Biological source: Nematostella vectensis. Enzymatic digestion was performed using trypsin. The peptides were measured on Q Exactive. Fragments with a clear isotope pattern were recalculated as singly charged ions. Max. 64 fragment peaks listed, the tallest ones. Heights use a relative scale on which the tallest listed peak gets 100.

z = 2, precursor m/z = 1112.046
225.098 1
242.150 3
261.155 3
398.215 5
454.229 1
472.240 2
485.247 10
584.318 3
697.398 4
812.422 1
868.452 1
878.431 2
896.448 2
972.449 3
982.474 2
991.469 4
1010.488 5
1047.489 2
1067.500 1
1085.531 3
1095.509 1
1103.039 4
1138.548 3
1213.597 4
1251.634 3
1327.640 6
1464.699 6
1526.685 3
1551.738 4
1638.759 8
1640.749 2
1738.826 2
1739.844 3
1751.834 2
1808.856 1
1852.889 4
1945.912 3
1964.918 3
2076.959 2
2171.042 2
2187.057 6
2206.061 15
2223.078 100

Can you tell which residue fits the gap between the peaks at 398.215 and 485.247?
For a gap of 87.032, the match is serine (S), with residue mass 87.032.

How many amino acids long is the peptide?
Residue count: 21.

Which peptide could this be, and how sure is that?
LQETLSSHNGAIC(cam)DLVSHGGK
Match confidence: confident, 99%
Competing matches: none found

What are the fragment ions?
261.155 is y(3) | 398.215 is y(4) | 485.247 is y(5) | 584.318 is y(6) | 697.398 is y(7) | 812.422 is y(8) | 972.449 is y(9) | 1085.531 is y(10) | 1213.597 is y(12) | 1327.640 is y(13) | 1464.699 is y(14) | 1551.738 is y(15) | 1638.759 is y(16) | 1751.834 is y(17) | 1852.889 is y(18) | 991.469 is y(19)²⁺ | 242.150 is b(2) | 472.240 is b(4) | 896.448 is b(8) | 1010.488 is b(9) | 1067.500 is b(10) | 1138.548 is b(11) | 1251.634 is b(12) | 1526.685 is b(14) | 1738.826 is b(16) | 2076.959 is b(20) | 1964.918 is y(19)-NH3 | 982.474 is y(19)-H2O²⁺ | 454.229 is b(4)-H2O | 878.431 is b(8)-H2O | 1808.856 is b(17)-NH3 | 1945.912 is b(18)-NH3 | 868.452 is a(8) | 1103.039 is p-H2O²⁺ | 2223.078 is p | 225.098 is SH internal | 1739.844 is b(16) iso1

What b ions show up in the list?
b2, b4, b8, b9, b10, b11, b12, b14, b16 and b20.

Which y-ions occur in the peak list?
y3, y4, y5, y6, y7, y8, y9, y10, y12, y13, y14, y15, y16, y17, y18 and y19.